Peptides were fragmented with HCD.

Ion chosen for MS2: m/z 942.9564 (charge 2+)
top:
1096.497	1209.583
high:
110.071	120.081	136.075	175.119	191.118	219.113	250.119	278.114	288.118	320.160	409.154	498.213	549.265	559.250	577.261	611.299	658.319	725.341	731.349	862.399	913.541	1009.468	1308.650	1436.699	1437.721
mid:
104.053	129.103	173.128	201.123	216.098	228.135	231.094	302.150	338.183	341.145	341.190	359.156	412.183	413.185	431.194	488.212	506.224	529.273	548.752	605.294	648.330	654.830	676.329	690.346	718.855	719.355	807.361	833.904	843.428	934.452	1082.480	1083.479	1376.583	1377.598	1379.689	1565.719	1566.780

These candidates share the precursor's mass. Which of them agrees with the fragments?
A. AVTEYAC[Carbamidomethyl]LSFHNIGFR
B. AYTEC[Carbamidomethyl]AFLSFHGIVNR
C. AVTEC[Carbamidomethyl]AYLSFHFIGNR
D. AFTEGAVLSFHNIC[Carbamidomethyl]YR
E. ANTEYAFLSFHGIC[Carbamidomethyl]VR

Best fit: D

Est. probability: 0.99
Marked peaks:
- y8, 1096.497
- y9, 1209.583
- y6, 862.399
- imm F, 120.081
- y7, 1009.468
- b2, 219.113
- b6-H2O, 559.250
- a2, 191.118
- y3, 498.213
- y10, 1308.650
- y5, 725.341
- b6, 577.261
- y12, 1436.699
- y1, 175.119
- imm H, 110.071
- b3, 320.160
- int(TEG), 288.118
- imm Y, 136.075
- a6, 549.265
- b7-H2O, 658.319
- y4, 611.299
- y11, 1379.689
- b3-H2O, 302.150
- y9(2+), 605.294
- int(TEGA), 359.156
- int(NI), 228.135
- b7, 676.329
- b5-H2O, 488.212
- y10(2+), 654.830
- y14(2+), 833.904
- b4-H2O, 431.194
- y2, 338.183
- int(LS-CO), 173.128
- int(LS), 201.123
- y11(2+), 690.346
- y12(2+) isotope, 719.355
- parent-NH3(2+), 934.452
- y12(2+), 718.855
- b5, 506.224
- y8(2+), 548.752
- a7, 648.330